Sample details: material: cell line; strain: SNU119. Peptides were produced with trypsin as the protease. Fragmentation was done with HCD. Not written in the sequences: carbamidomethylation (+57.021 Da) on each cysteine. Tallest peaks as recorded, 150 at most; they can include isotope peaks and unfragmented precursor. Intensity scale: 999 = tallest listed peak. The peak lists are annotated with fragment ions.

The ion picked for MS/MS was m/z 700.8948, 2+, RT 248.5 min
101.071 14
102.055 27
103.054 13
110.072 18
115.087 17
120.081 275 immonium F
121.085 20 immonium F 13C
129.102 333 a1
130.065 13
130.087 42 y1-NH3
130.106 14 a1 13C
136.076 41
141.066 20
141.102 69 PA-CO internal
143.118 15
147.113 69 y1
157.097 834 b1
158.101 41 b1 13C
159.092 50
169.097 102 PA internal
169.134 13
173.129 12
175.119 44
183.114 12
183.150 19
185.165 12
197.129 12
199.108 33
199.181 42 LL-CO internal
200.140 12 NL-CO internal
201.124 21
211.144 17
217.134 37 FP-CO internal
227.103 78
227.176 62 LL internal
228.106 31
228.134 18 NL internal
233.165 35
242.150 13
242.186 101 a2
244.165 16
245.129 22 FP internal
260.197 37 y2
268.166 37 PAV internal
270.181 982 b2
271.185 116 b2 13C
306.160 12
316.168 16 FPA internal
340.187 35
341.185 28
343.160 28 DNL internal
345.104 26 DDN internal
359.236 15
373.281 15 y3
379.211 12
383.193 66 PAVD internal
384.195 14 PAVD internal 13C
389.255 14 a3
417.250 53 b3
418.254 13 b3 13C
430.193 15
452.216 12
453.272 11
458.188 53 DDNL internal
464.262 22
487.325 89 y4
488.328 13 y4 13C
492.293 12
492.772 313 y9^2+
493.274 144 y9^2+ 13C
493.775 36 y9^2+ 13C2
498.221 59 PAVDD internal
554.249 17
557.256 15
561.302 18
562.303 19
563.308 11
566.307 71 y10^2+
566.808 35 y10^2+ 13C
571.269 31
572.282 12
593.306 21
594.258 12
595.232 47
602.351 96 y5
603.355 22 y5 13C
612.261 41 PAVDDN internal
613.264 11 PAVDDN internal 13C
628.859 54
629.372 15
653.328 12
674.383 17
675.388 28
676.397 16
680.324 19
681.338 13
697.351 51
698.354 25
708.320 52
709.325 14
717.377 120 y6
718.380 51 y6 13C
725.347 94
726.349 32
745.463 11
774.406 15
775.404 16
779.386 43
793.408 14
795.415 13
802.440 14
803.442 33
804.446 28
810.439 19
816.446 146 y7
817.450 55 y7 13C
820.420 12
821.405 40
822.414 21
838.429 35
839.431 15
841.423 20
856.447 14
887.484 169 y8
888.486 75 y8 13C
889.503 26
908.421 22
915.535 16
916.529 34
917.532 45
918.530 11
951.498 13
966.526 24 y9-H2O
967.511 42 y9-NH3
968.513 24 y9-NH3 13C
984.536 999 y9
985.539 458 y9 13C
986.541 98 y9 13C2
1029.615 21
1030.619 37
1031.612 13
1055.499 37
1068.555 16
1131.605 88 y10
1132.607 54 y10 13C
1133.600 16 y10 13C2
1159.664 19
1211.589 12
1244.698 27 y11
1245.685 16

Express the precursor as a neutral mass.
1399.775 Da, which is the difference m/z − 1.00728 multiplied by 2.

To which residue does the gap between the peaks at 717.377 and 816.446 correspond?
Here the gap is 99.069, a match for valine (V) with its residue mass of 99.068.

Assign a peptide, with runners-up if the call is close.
{"[Carbamyl]-LLFPAVDDNLLK": "99%"}